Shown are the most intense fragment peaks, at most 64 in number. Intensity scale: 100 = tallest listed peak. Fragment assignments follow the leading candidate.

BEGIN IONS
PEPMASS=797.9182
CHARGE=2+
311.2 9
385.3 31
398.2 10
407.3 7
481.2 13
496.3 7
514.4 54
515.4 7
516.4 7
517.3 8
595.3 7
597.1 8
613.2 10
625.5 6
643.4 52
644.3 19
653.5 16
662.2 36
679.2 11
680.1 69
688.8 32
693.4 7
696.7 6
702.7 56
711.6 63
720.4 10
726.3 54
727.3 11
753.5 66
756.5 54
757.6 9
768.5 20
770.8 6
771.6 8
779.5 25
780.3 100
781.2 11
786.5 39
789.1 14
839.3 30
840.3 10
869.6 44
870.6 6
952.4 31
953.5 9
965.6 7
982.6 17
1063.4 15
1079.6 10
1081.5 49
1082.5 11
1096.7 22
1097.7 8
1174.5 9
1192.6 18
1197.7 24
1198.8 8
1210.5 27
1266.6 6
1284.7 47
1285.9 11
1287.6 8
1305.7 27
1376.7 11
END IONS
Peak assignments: y12²⁺ (711.6); y6 (756.5); b6 (726.3); y4 (514.4); y5 (643.4); b9 (1081.5); y11 (1284.7); y7 (869.6); y3 (385.3); b8 (952.4); b7 (839.3); b10 (1210.5); y10 (1197.7); y9 (1096.7); y5 M+1 (644.3); b10-H2O (1192.6); y8 (982.6); b9-H2O (1063.4); p-H2O²⁺ (789.1); b4-H2O (481.2); y11 M+1 (1285.9); b9 M+1 (1082.5); b6 M+1 (727.3); b7 M+1 (840.3); y9-NH3 (1079.6); b3 (398.2); b5 (613.2); y6 M+1 (757.6); b2 (311.2); b8 M+1 (953.5); y10 M+1 (1198.8); y9 M+1 (1097.7); y4 M+1 (515.4); b5-H2O (595.3); y8-NH3 (965.6); y4-H2O (496.3); y7 M+1 (870.6); y11-H2O (1266.6)
Likeliest peptide: [Acetyl]-MHSTNLLLEEPIR 99%
Calculated monoisotopic mass: 1593.8185 Da | Precursor mass error: +2.1 ppm | Explained intensity: 58% | Bonds covered: 10 of 12 | Neutral mass: 1593.822 Da

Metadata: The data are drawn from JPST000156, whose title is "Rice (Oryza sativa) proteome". Sampled organism(s): Oryza sativa. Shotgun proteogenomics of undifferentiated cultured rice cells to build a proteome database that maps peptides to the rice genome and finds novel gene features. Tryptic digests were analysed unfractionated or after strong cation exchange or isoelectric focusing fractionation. Digestion was done with trypsin. Spectra from LTQ Orbitrap. The fragment scans are low resolution (about ±0.5 m/z).